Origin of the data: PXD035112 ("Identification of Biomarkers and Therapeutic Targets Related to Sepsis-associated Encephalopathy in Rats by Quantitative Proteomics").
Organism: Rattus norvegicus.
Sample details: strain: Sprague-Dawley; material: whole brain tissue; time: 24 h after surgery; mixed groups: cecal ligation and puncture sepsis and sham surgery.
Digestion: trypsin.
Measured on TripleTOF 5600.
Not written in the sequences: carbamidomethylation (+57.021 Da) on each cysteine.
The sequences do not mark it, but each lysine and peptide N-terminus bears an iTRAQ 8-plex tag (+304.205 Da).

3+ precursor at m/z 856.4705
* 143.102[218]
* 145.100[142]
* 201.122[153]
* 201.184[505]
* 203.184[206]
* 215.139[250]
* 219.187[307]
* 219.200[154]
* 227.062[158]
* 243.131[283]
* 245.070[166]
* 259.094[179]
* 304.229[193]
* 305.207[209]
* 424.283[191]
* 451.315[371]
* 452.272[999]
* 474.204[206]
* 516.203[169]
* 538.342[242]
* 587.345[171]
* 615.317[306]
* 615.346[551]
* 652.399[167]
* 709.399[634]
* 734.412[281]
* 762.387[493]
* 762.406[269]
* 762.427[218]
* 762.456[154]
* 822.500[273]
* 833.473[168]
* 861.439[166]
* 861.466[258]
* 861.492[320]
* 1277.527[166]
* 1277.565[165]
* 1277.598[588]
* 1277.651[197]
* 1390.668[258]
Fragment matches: 451.32 [y1 +K] | 538.34 [y2 +S] | 652.40 [y3 +N] | 822.50 [y5 +IG] | 615.35 [b2 +FY] | 762.41 [b3 +F] | 861.49 [b4 +V] | 1277.60 [b8] | 1390.67 [b9 +L] | 424.28 [a1] | 587.35 [a2] | 734.41 [a3]
Call: FYFVGDEDLLEIIGNSK
How sure: firm
Matched intensity: 33%
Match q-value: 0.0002
Observed mass: 2566.390 Da